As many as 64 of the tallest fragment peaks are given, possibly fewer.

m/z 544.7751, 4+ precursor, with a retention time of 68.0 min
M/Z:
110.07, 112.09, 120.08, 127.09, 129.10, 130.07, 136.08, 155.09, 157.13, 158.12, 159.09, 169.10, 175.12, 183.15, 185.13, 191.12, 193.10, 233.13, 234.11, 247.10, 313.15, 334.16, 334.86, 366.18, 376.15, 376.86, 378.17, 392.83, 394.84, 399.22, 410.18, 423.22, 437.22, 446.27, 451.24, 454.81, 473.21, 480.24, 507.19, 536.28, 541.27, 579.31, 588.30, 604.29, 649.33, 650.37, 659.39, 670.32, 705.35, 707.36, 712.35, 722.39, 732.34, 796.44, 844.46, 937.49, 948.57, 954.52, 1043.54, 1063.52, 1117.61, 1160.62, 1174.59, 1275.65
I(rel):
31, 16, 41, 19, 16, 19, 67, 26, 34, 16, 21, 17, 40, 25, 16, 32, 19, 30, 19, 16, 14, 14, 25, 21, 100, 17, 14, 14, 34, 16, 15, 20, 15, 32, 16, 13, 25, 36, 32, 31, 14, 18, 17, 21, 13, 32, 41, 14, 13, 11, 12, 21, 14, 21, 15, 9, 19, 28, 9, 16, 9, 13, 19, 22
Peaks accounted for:
ion	m/z
y1	175.12
y4	446.27
y6	659.39
y7	796.44
y9	954.52
y11	1174.59
y12	1275.65
b2	185.13
y9-NH3	937.49
a2	157.13
PYD internal	376.15
GTHN internal	410.18
PYDM internal	507.19
immonium H	110.07
immonium R-NH3	112.09
immonium Y	136.08
Rank 1: AIPYDMPITGYGTHNVGTLR
Confidence in the match: 0.90
Modifications: none; Chemical formula: C97H150N26O29S; Calculated monoisotopic mass: 2175.0783 Da; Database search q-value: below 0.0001; Source protein: Alpha-1,4 glucan phosphorylase (Cgl1308, Q8NQW4); Residues: 202-221; Organism: Corynebacterium glutamicum

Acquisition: Organism: Corynebacterium glutamicum ATCC 13032. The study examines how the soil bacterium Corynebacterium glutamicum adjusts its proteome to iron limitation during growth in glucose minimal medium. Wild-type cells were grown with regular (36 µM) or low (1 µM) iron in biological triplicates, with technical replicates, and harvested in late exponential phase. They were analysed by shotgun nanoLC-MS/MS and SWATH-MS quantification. Sample details: strain: ATCC 13032; genotype: wild type; material: cells; medium: glucose minimal medium; time: late exponential phase; treatment: regular iron; dose: 36 µM iron. The enzyme used for digestion was trypsin. The data come from TripleTOF 6600.